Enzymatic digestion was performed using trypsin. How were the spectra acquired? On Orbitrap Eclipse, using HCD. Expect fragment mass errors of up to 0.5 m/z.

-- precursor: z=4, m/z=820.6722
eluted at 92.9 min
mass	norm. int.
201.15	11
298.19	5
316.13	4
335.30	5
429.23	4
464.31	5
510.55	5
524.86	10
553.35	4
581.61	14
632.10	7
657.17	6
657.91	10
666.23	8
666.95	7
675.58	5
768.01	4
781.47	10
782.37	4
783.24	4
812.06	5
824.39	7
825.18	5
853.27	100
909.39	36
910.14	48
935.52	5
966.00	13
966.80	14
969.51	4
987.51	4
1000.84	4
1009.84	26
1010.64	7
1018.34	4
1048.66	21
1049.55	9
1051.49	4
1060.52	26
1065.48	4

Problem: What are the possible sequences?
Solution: DISTNHLPGLLTSLLGLRPEC[+57.0215]EQSALEGMK
Estimated confidence: secure

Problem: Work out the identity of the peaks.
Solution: a2 = 201.15; b3-H2O = 298.19; b3 = 316.13; y3 = 335.30; y4 = 464.31; b10^2 = 524.86; b11^2 = 581.61; b12^2 = 632.10; b13^2 = 675.58; y13^2 = 768.01; b7 = 781.47; b7 iso1 = 782.37; y15^2 = 853.27; y16^2 = 909.39; b9 = 935.52; y17^2 = 966.00; y18^2 = 1009.84; b10 = 1048.66; b10 iso1 = 1049.55; y19^2 = 1060.52

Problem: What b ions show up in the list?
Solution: b3, b7, b9, b10, b11, b12 and b13.

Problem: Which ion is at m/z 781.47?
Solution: The ion b7 gives the peak at m/z 781.47; it corresponds to the first 7 residues (DISTNHL), charge 1+.

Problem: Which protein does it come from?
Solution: Proline-, glutamic acid- and leucine-rich protein 1 (Pelp1, Q9DBD5), residues 171 to 200.

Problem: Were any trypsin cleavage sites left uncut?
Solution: No missed cleavages.